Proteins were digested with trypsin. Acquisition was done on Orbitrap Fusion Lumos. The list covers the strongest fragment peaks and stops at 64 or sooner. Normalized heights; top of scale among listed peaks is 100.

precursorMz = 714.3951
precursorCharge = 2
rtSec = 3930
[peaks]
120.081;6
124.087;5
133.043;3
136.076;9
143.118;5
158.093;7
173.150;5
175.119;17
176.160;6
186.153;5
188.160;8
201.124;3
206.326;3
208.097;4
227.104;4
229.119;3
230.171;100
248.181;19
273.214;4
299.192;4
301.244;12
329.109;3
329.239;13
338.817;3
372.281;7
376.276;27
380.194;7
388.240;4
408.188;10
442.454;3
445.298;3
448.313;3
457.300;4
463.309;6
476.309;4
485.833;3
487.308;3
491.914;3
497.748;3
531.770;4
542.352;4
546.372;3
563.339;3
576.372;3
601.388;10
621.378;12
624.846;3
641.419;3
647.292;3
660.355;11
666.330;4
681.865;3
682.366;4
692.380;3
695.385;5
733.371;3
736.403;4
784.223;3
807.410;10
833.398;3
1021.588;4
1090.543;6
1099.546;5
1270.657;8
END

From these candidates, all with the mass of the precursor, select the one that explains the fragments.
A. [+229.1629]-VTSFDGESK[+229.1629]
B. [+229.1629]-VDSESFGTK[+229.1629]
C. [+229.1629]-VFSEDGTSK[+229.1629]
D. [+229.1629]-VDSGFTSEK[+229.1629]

C; [+229.1629]-VFSEDGTSK[+229.1629]. Matches among the b and y ions: 4 for A, 3 for B, 10 for C and 3 for D.

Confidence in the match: 0.99
Fragment matches: 120.08 = F immonium, 230.17 = intact tag, 301.24 = a1, 329.24 = b1, 376.28 = y1, 445.30 = y2-H2O, 448.31 = a2, 463.31 = y2, 476.31 = b2, 563.34 = b3, 621.38 = y4, 692.38 = b4, 736.40 = y5, 807.41 = b5, 1099.55 = y8